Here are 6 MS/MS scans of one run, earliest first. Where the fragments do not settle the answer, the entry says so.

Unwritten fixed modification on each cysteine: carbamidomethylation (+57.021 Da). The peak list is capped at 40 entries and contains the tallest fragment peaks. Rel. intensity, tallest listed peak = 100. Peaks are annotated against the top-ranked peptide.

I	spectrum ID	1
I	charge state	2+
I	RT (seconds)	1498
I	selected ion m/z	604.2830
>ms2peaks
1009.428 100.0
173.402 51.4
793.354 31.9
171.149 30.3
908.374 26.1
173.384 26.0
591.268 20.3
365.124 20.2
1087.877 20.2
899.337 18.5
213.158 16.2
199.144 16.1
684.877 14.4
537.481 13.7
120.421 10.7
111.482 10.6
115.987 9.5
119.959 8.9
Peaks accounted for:
y5	591.268
y6	793.354
y7	908.374
y8	1009.428
b2	199.144
a2	171.149
Assignment: VVTDW[+15.9949]EAESR
P(correct): 40%

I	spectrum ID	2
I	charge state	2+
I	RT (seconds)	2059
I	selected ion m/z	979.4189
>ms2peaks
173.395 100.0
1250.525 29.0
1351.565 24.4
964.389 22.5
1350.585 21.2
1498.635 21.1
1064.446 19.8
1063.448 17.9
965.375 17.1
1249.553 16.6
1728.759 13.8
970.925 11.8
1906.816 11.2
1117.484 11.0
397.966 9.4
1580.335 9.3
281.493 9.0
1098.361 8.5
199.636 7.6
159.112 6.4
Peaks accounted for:
y9	965.375
y10	1064.446
y11	1250.525
y12	1351.565
y13	1498.635
Assignment: TQTEFTWVDTDQ[+0.9840]DADGK
P(correct): 75%

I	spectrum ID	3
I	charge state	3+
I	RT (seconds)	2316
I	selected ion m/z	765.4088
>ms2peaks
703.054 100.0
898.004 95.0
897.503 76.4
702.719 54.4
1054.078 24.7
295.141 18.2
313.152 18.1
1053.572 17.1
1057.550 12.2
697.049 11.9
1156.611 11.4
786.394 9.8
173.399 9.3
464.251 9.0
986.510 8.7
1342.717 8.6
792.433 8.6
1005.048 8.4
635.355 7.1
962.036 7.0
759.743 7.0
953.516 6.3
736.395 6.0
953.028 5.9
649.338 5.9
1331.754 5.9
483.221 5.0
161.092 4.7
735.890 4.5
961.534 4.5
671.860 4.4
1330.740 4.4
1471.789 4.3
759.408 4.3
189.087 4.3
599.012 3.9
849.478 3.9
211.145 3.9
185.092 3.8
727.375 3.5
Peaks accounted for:
y4	464.251
y6	649.338
y7	786.394
y9	986.510
y10	1057.550
y11	1156.611
y13	1342.717
y13(2+)	671.860
y14(2+)	735.890
y15(2+)	792.433
y17(2+)	897.503
y18(2+)	961.534
y19(2+)	1005.048
y20(2+)	1053.572
y20(3+)	702.719
b2	189.087
y14-NH3(2+)	727.375
y18-NH3(2+)	953.028
b5-H2O	483.221
a2	161.092
prec-H2O(3+)	759.408
prec-NH3(3+)	759.743
internal PSQ-H2O	295.141
internal PSQ	313.152
y20(3+)+i	703.054
y14(2+)+i	736.395
y17(2+)+i	898.004
y18(2+)+i	962.036
y20(2+)+i	1054.078
Assignment: STPSQPIIQSVVASIHGQPYGK
P(correct): 99%
Bonds covered: 13 of 21 | Organism: Ferrimicrobium acidiphilum

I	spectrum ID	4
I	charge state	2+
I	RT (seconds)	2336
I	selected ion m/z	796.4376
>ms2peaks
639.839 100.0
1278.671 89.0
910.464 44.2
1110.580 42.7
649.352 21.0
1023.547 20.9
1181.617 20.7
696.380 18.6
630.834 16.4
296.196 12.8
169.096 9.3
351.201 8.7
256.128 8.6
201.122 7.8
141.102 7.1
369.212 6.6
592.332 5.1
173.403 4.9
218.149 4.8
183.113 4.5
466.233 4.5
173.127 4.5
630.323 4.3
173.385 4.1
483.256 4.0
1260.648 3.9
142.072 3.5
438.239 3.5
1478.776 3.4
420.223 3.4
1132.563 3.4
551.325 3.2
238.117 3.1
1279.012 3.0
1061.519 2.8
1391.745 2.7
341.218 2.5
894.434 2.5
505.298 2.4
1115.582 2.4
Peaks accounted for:
y2	218.149
y5	505.298
y6	592.332
y7	649.352
y9	910.464
y10	1023.547
y11	1110.580
y12	1181.617
y13	1278.671
y13(2+)	639.839
y14	1391.745
y14(2+)	696.380
y15	1478.776
b2	201.122
y13-H2O	1260.648
y13-H2O(2+)	630.834
b2-H2O	183.113
b3-H2O	296.196
b6-H2O	551.325
a2	173.127
internal PA-CO	141.102
internal PA	169.096
internal PAS-H2O	238.117
internal PAS	256.128
internal SLPA	369.212
internal PASIN	483.256
internal PASINF	630.323
Assignment: ISLPASINFGSSSLAK
P(correct): 99%
Bonds covered: 11 of 15 | Organism: Ferrimicrobium acidiphilum

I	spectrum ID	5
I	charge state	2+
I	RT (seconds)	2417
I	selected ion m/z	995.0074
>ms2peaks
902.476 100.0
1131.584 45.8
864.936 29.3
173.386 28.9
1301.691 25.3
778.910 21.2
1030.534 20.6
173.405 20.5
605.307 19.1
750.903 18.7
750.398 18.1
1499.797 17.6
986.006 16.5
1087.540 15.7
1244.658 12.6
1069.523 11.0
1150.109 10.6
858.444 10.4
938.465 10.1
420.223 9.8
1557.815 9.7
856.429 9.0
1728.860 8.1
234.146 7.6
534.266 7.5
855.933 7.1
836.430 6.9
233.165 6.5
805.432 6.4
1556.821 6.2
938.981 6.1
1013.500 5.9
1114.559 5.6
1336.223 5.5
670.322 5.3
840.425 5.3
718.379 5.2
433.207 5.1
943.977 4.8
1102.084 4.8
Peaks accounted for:
y2	234.146
y3	420.223
y4	534.266
y5	605.307
y6	718.379
y7	805.432
y8	902.476
y9	1030.534
y10	1131.584
y11	1244.658
y12	1301.691
y14	1499.797
y14(2+)	750.398
y15	1556.821
y15(2+)	778.910
y16(2+)	836.430
y17	1728.860
y17(2+)	864.936
y18(2+)	938.465
b4	433.207
b9	858.444
b11	1087.540
y9-NH3	1013.500
y10-NH3	1114.559
y17-H2O(2+)	855.933
y17-NH3(2+)	856.429
b7-H2O	670.322
b9-H2O	840.425
b11-H2O	1069.523
a2	233.165
prec-H2O(2+)	986.006
y14(2+)+i	750.903
y15+i	1557.815
Assignment: LFGN[+0.9840]GPTGLTQPSIANWSK
P(correct): 95%
Bonds covered: 16 of 18 | Organism: Ferrimicrobium acidiphilum

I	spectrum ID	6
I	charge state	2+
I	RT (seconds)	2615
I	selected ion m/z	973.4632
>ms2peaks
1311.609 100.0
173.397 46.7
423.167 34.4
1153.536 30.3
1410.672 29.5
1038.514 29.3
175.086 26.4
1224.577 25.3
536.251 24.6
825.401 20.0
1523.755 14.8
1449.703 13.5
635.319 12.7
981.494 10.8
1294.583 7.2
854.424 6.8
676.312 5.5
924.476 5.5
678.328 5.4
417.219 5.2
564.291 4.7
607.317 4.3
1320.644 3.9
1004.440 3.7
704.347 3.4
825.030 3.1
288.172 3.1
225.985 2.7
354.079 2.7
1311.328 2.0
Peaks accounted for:
y4	417.219
y5	564.291
y6	678.328
y7	825.401
y8	924.476
y9	981.494
y10	1038.514
y11	1153.536
y12	1224.577
y13	1311.609
y14	1410.672
y15	1523.755
b3	423.167
b4	536.251
b5	635.319
y13-NH3	1294.583
y16-H2O(2+)	854.424
b6-H2O	704.347
b10-H2O	1004.440
Assignment: GYW[+15.9949]LVSADGGVFNFGNAR
P(correct): 70%

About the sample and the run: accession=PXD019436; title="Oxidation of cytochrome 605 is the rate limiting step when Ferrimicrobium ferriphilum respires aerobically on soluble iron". The biological material was derived from Ferrimicrobium acidiphilum DSM 19497. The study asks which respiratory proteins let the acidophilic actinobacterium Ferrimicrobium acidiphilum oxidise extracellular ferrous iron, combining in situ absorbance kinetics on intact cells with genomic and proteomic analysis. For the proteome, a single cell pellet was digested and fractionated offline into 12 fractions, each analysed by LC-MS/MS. Sample conditions: run type: fraction series; strain: DSM 19497; material: cells; fraction: basic reverse phase fraction 03. Digestion enzyme: trypsin. Data were collected with HCD fragmentation on Orbitrap Fusion.